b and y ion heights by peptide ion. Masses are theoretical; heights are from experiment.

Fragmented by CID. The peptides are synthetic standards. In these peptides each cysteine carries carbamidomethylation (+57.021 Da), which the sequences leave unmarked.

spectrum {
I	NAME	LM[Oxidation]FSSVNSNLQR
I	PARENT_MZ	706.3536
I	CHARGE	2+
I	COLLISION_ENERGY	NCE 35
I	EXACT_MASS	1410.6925
261.127=0.24 b2 / 303.178=0.14 y2 / 408.195=0.26 b3 / 415.728=0.02 y7^2 / 416.262=0.13 y3 / 459.244=0.03 y8^2 /
495.227=0.12 b4 / 502.760=0.03 y9^2 / 530.305=0.20 y4 / 576.294=0.26 y10^2 / 582.259=0.06 b5 / 617.337=0.46 y5 /
649.812=0.24 y11^2 / 681.328=0.19 b6 / 731.379=0.81 y6 / 795.371=0.12 b7 / 830.448=0.29 y7 / 882.403=0.08 b8 /
917.480=0.43 y8 / 996.445=0.05 b9 / 1004.512=0.61 y9 / 1109.530=0.08 b10 / 1151.580=1.00 y10 / 1237.588=0.09 b11
}

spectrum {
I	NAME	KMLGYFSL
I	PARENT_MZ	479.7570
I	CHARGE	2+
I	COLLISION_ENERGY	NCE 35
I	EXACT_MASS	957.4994
219.134=0.31 y2 / 260.143=0.08 b2 / 297.159=0.02 b5^2 / 366.202=0.81 y3 / 370.694=0.01 b6^2 / 373.227=0.30 b3 /
414.210=0.15 b7^2 / 430.248=0.15 b4 / 529.266=0.06 y4 / 586.287=0.24 y5 / 593.312=1.00 b5 / 699.371=0.16 y6 /
740.380=0.55 b6 / 827.412=0.54 b7
}

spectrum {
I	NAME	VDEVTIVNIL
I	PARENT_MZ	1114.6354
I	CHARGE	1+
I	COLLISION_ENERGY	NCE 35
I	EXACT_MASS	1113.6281
657.345=0.10 b6 / 672.429=0.02 y6 / 756.414=0.10 b7 / 771.497=0.02 y7 / 870.457=0.11 b8 / 900.540=0.02 y8 /
983.541=1.00 b9
}

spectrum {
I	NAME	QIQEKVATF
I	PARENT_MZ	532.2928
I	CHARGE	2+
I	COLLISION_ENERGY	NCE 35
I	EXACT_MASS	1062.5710
166.086=0.31 y1 / 242.150=0.15 b2 / 267.134=0.46 y2 / 338.171=0.08 y3 / 411.721=0.15 y7^2 / 437.239=0.08 y4 /
449.753=1.00 b8^2 / 468.263=0.46 y8^2 / 565.334=0.31 y5 / 694.377=0.31 y6 / 797.452=0.31 b7 / 822.436=0.38 y7 /
898.499=0.23 b8
}

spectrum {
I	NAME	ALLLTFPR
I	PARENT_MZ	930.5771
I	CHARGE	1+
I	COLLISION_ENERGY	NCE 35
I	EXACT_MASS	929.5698
272.172=1.00 y2 / 298.213=0.44 b3 / 411.297=0.32 b4 / 419.240=0.52 y3 / 512.344=0.84 b5 / 520.288=0.84 y4 /
633.372=0.68 y5 / 659.413=0.96 b6 / 746.456=1.00 y6 / 756.465=0.60 b7 / 859.540=0.40 y7
}